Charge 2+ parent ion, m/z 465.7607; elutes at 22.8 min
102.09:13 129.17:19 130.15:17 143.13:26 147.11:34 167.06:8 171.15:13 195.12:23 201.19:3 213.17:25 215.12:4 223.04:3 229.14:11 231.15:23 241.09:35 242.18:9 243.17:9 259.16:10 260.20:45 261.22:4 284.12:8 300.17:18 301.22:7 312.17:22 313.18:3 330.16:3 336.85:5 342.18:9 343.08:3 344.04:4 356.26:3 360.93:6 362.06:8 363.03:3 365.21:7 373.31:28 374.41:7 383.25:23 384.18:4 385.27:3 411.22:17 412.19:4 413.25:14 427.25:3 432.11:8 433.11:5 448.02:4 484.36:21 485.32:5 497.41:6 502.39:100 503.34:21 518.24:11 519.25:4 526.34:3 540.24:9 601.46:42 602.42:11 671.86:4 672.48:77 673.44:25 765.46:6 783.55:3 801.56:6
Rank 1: EEAVEILK 0.99
Elemental formula: C41H71N9O15
Calculated monoisotopic mass: 929.5070 Da
Protein: ATPase AAA-2 domain protein (Ccel_0327, B8I5P7)
Protein positions: 347-354
Organism: Ruminiclostridium cellulolyticum
Precursor neutral mass: 929.507 Da
Stretches of unproven order: none
Marked peaks: a1 = 102.09, y1-H2O = 129.17, y1 = 147.11, a2 = 231.15, b2-H2O = 241.09, b2 = 259.16, y2 = 260.20, b3-H2O = 312.17, b3 = 330.16, y6²⁺ = 336.85, y3-NH3 = 356.26, y3 = 373.31, y3 13C = 374.41, b4-H2O = 411.22, b4-H2O 13C = 412.19, y4-H2O = 484.36, y4 = 502.39, y4 13C = 503.34, b5-H2O = 540.24, y5 = 601.46, y5 13C = 602.42, y6 = 672.48, y6 13C = 673.44, y7-H2O = 783.55, y7 = 801.56

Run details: The sample: organism: Ruminiclostridium cellulolyticum + Desulfovibrio vulgaris + Methanospirillum hungatei + Methanosaeta concilii; strain: H10 + Hildenborough + JF-1 + GP6; material: cells (quad-culture cell pellet); medium: modified VM medium with 10 g/L cellulose. The digest was prepared with trypsin. For these measurements the instrument was LTQ Orbitrap Elite and fragmentation was done by HCD. Fragment masses are of low resolution, good to about 0.5 m/z.